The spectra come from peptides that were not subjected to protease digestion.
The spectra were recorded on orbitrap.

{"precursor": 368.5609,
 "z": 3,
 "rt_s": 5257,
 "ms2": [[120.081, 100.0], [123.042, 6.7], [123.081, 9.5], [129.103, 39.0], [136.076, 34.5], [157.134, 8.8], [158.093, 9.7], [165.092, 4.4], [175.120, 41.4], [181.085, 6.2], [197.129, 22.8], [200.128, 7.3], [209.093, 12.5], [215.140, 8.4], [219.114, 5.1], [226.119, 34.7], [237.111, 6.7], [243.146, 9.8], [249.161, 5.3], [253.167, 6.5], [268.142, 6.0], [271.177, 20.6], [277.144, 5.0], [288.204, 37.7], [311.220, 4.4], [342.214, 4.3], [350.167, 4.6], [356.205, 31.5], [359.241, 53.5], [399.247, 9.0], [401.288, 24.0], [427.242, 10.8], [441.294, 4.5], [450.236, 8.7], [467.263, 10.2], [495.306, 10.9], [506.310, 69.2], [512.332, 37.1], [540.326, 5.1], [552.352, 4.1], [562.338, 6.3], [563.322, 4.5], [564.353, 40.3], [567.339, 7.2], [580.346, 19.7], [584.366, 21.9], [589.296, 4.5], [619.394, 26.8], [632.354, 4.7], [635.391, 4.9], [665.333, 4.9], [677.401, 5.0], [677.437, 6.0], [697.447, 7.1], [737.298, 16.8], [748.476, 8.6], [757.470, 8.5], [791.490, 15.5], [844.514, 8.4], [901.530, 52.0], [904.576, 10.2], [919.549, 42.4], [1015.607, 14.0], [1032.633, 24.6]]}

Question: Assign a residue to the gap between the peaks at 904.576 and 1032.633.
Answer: With a residue mass of 128.059, glutamine (Q) matches the gap of 128.057.

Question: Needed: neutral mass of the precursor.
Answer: Take the m/z, subtract 1.00728, multiply what remains by 3, and you get 1102.661 Da.

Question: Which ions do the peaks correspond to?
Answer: y2 +RI (288.204); y3 +L (401.288); y4 +Y (564.353); y5 +L (677.437); y6 +A (748.476); y7 +R (904.576); y8 +Q (1032.633); b3 +AQR (356.205); b4 +A (427.242); b5 +L (540.326); y2-17 (271.177); y8-17 (1015.607); a4 (399.247); a5 (512.332); Imm-Y (136.076)

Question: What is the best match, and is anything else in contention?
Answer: AQRALYLRI (prob. 99%)

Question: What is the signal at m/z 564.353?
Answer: It is y4 at m/z 564.353: the last 4 residues (YLRI), charge 1+.